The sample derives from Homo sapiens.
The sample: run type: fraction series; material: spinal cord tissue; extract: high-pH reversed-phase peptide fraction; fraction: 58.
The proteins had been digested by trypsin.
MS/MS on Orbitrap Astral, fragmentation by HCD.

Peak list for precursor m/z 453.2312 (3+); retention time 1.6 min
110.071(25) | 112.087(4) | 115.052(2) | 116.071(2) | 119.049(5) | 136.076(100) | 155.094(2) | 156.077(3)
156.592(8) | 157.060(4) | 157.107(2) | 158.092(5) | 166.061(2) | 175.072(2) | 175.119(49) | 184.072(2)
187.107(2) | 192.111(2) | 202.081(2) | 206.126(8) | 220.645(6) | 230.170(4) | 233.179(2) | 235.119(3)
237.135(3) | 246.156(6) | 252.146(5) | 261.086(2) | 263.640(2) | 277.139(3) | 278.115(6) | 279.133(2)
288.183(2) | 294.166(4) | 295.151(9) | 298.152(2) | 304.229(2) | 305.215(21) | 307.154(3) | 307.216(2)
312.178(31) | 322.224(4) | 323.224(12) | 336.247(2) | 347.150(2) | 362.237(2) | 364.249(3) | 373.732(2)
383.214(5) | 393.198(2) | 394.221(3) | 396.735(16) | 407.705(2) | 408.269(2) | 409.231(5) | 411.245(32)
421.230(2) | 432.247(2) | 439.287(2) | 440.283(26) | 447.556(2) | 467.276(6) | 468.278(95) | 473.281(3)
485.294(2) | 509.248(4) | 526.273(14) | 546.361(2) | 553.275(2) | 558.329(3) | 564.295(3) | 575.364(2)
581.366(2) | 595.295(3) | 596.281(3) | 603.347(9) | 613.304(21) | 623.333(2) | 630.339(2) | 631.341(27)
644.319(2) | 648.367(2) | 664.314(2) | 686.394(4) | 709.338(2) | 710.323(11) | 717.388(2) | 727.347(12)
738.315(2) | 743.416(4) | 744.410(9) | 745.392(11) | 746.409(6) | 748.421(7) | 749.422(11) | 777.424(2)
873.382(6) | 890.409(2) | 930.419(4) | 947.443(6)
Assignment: (tmtpro)-YYNSDVHR (confidence 0.99)
Molecular formula: C54[13C]7H89N15[15N]2O18
Share of listed intensity explained: 72%
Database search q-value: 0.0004
Species: Homo sapiens
Precursor neutral mass: 1356.672 Da
Stretches of unproven order: none
Fragment ions: [(110.07, "Imm-H"), (112.09, "Imm-R-17"), (136.08, "Imm-Y"), (156.59, "y2^2"), (157.11, "y1-18"), (158.09, "y1-17"), (175.12, "y1"), (184.07, "int(NS-18)"), (202.08, "int(NS)"), (206.13, "y3^2"), (237.14, "int(VH)"), (263.64, "y4^2"), (278.12, "int(YN)"), (294.17, "y2-18"), (295.15, "y2-17"), (298.15, "y5-18^2"), (305.22, "intact tag"), (307.15, "y5^2"), (312.18, "y2"), (394.22, "y3-17"), (411.25, "y3"), (440.28, "a1"), (447.56, "precursor-17^3"), (468.28, "b1"), (509.25, "y4-17"), (526.27, "y4"), (595.30, "y5-18"), (596.28, "y5-17"), (603.35, "a2"), (613.30, "y5"), (631.34, "b2"), (709.34, "y6-18"), (710.32, "y6-17"), (717.39, "a3"), (727.35, "y6"), (873.38, "y7-17"), (890.41, "y7"), (930.42, "b5-17"), (947.44, "b5")]